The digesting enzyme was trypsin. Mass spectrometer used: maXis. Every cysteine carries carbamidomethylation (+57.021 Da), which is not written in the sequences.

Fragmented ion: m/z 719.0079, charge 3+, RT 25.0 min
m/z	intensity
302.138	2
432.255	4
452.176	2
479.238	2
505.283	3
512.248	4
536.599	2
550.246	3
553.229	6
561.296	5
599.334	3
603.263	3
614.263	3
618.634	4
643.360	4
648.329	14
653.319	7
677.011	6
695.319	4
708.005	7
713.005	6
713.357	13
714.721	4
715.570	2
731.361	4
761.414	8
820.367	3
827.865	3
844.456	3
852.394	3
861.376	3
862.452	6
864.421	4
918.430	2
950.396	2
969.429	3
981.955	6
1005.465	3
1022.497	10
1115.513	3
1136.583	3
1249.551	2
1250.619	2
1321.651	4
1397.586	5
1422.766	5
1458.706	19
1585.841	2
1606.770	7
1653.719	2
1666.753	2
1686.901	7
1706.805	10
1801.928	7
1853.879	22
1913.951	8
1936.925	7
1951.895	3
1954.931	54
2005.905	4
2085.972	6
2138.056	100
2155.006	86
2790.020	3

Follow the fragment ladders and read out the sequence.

With a charge of 3+, the precursor at m/z 719.0079 amounts to 2154.002 Da as a neutral molecule.

Take water plus a proton (19.018) as the start and read the y series from the C-terminus:
y? 432.255: +413.237 = residues not identified by this step
y? 561.296: +129.041 = E
y? 648.329: +87.033 = S
y? 761.414: +113.085 = L/I
y? 862.452: +101.038 = T
y? 1022.497: +160.045 = C(+57.02)
y? 1250.619: +228.122 = possibly D + L/I, or E + V (order not shown)
y? 1321.651: +71.032 = A
y? 1458.706: +137.055 = H
y? 1706.805: +248.099 = possibly F + T, or M(+15.99) + T (order not shown)
y? 1853.879: +147.074 = F
y? 1954.931: +101.052 = T
The gap from the last y ion to the whole peptide (MH+) is 200.08, which corresponds to possibly A + E (order not shown)

b ions, from the N-terminus, starting at a proton (1.007):
b? 302.138: +301.131 = residues not identified by this step
b? 550.246: +248.108 = possibly F + T (order not shown)

b 550.246 plus y 1706.805 differs from the neutral mass plus two protons by 101.03 = T
b 550.246 plus y 1458.706 differs from the neutral mass plus two protons by 147.06 = F

These singly charged ions give only part of the sequence: (200.08 Da)TFTFHA(228.122 Da)CTLSE(413.237 Da). L stands for leucine or isoleucine, which have the same mass.

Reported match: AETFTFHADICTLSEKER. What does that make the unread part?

AE accounts for the 200.08 gap (calc. 200.080).
DI accounts for the 228.122 gap (calc. 228.111).
KER accounts for the 413.237 gap (calc. 413.239).
The whole peptide comes to 2154.005 Da, against 2154.002 measured.

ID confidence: confident
Identified fragments: b3 (302.138), y3 (432.255), b5 (550.246), y4 (561.296), y15^3 (618.634), y5 (648.329), prec-H2O^3 (713.005), y6 (761.414), y7-H2O (844.456), y7 (862.452), y15-H2O^2 (918.430), b17-H2O^2 (981.955), y8-NH3 (1005.465), y8 (1022.497), b10-H2O (1115.513), y10 (1250.619), y11 (1321.651), y12 (1458.706), y14 (1706.805), y15 (1853.879), y16-H2O (1936.925), y16 (1954.931), prec (2155.006)